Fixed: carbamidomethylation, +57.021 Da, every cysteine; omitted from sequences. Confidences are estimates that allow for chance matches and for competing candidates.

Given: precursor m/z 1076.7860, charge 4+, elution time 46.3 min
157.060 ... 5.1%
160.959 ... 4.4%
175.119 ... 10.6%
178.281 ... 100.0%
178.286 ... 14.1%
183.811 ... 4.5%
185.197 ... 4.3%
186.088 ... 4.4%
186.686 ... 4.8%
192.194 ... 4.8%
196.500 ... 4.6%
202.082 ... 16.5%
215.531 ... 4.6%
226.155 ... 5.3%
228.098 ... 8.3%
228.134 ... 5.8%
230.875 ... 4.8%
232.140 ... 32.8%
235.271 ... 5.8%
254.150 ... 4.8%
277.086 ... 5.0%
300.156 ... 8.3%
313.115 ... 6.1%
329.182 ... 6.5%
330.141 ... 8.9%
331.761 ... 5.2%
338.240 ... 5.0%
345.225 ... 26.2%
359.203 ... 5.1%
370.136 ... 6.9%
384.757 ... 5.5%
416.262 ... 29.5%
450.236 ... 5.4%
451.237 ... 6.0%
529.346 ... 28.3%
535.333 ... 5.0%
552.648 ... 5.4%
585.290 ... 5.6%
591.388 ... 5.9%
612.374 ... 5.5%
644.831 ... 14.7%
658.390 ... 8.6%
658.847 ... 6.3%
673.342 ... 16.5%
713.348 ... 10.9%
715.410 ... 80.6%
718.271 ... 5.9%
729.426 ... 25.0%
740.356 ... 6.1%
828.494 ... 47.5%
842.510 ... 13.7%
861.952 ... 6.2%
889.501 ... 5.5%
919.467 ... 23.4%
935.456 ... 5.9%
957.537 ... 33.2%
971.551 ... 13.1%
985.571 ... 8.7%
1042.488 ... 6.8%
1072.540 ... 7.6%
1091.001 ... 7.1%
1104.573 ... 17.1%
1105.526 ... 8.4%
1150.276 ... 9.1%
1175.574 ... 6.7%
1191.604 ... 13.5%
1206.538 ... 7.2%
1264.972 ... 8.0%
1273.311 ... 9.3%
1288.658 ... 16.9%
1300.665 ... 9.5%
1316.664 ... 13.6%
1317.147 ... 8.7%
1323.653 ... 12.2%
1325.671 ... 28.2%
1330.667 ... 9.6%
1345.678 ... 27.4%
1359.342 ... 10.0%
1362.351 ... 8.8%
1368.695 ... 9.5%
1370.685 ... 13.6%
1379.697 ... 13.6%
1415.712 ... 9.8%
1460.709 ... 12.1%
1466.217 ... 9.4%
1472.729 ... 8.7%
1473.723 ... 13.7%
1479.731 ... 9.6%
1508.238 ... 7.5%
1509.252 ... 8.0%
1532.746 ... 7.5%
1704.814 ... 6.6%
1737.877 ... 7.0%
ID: SNQGTCYNQRPIVSVGDEVEKGEILADGPSMEKGELALGR
Probability: 90%
Calculated mass: 4303.0849 Da; Cleavages seen: 10 of 39; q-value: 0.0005; Precursor neutral mass: 4303.115 Da
Peak labels: y1 = 175.119, b2 = 202.082, y2 = 232.140, int(GEI) = 300.156, b3-NH3 = 313.115, b3 = 330.141, y3 = 345.225, b4-NH3 = 370.136, y4 = 416.262, y5 = 529.346, y6 = 658.390, y7 = 715.410, b15 = 1704.814

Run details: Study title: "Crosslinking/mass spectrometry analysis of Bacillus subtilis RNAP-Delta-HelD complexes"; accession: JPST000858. Sample details: organism: Bacillus subtilis; material: purified RNA polymerase complex; genotype: RNAP from helD and rpoE (delta) deletion strain; treatment: none (RNAP alone); extract: SEC-enriched crosslinked peptides; fraction: SEC fraction 5. Proteolysis: trypsin. The instrument was Orbitrap Fusion Lumos.